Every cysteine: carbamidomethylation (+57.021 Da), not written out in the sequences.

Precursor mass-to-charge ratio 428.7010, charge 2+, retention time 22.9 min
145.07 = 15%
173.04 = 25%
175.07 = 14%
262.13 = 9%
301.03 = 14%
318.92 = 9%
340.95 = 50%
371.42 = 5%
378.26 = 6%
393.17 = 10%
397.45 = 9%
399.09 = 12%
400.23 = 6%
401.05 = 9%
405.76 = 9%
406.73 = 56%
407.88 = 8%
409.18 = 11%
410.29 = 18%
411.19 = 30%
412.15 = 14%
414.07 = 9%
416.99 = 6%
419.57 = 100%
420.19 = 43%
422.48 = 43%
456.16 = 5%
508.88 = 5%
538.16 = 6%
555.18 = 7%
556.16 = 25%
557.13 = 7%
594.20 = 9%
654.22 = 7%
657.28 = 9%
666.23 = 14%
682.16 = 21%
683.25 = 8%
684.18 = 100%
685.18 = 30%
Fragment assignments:
175.07: y1
393.17: y2
556.16: y3
684.18: y5
378.26: y6(2+)
173.04: b2
301.03: b4
682.16: b6
538.16: y3-H2O
666.23: y5-H2O
145.07: a2
654.22: a6
419.57: precursor-H2O(2+)
557.13: y3 M+1
683.25: b6 M+1
685.18: y5 M+1
Best match: TAGAYW[Dioxidation]R [highly likely, 90%]
Modified residues: dioxidation on W6
Chemical formula: C38H53N11O12
Theoretical neutral mass: 855.3875 Da
Bonds covered: 5 of 6
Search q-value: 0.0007
Protein: Threonine--tRNA ligase (thrS, Q8XE27)
Position in protein: 201-207
Organism: Escherichia coli
Measured neutral mass: 855.387 Da
Order not shown by the fragments: G3-A4

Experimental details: Species sampled: Escherichia coli. Sample details: method: C18 nanoLC, Orbitrap Fusion Lumos, positive mode, DDA CID. The digest was prepared with trypsin. Fragmentation by CID. Fragment tolerance: 0.5 m/z.